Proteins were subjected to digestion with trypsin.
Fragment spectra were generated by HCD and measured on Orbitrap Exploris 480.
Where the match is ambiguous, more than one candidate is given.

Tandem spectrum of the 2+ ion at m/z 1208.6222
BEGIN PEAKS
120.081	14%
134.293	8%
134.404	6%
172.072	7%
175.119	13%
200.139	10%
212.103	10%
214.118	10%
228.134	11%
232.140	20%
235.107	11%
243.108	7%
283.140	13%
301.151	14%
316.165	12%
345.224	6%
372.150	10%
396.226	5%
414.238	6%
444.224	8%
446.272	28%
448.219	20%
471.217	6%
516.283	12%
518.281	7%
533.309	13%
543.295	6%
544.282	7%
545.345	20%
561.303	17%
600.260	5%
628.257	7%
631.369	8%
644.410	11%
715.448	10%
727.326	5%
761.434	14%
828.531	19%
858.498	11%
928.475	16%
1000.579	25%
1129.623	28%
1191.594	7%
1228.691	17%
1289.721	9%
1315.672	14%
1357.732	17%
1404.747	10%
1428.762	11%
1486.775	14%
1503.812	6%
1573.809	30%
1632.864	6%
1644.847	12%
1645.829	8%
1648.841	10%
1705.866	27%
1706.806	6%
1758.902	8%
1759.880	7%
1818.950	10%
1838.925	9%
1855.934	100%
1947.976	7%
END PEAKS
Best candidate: FSVNLPNASEEVEGDLAVVTIGR
ID confidence: 0.99
Formula: C105H170N28O37 | Theoretical neutral mass: 2415.2282 Da | Error: +0.7 ppm | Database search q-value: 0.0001 | Measured neutral mass: 2415.230 Da | Residues whose order the peaks leave open: F1-S2, V3-N4, G14-D15
Peaks accounted for: {"imm. F": 120.081, "y1+": 175.119, "internal NL-CO": 200.139, "internal PN": 212.103, "internal VN": 214.118, "internal NL": 228.134, "y2+": 232.140, "b2+": 235.107, "internal PNA": 283.140, "internal SVN": 301.151, "b3-H2O+": 316.165, "y3+": 345.224, "internal LPNA": 396.226, "internal SVNL": 414.238, "y4+": 446.272, "b4+": 448.219, "a5+": 533.309, "b5-H2O+": 543.295, "b5-NH3+": 544.282, "y5+": 545.345, "b5+": 561.303, "internal PNASEE": 628.257, "y6+": 644.410, "y7+": 715.448, "y8+": 828.531, "y18++": 928.475, "y10+": 1000.579, "y11+": 1129.623, "y12+": 1228.691, "y13+": 1357.732, "y14+": 1486.775, "y15+": 1573.809, "y16+": 1644.847, "y17+": 1758.902, "y18-NH3+": 1838.925, "y18+": 1855.934}